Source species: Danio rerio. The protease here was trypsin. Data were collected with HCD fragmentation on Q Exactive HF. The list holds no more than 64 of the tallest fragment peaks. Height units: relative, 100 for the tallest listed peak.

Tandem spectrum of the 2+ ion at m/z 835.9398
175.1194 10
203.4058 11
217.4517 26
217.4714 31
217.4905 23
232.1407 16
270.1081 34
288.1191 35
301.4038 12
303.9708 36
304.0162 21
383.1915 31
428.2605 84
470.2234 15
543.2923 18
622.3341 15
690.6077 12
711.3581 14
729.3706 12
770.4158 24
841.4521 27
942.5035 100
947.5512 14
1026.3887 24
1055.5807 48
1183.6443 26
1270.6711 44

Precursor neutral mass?
It comes to 1669.865 Da, via (m/z − 1.00728) × 2.

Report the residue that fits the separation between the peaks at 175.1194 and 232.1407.
gap=57.0213; residue=glycine (G); residue mass=57.0215

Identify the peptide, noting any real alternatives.
DATLSQITANIDPVGR
Certainty: very strong, 99%
Next best: none

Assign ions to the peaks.
mz,ion
175.1194,y1
232.1407,y2
270.1081,b3-H2O
288.1191,b3
383.1915,b4-H2O
428.2605,y4
470.2234,b5-H2O
543.2923,y5
711.3581,b7-H2O
729.3706,b7
770.4158,y7
841.4521,y8
942.5035,y9
1055.5807,y10
1183.6443,y11
1270.6711,y12

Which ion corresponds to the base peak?
The peak at m/z 942.5035 comes from y9, that is, the last 9 residues (TANIDPVGR), charge 1+.

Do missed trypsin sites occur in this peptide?
No missed sites.

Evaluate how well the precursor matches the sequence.
m/z (calc) = 835.9390; error = +0.9 ppm.

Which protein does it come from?
Guanine nucleotide-binding protein G(I)/G(S)/G(T) subunit beta-1 (gnb1, Q6PH57), residues 27 to 42 (other genes whose proteins hold it: 1).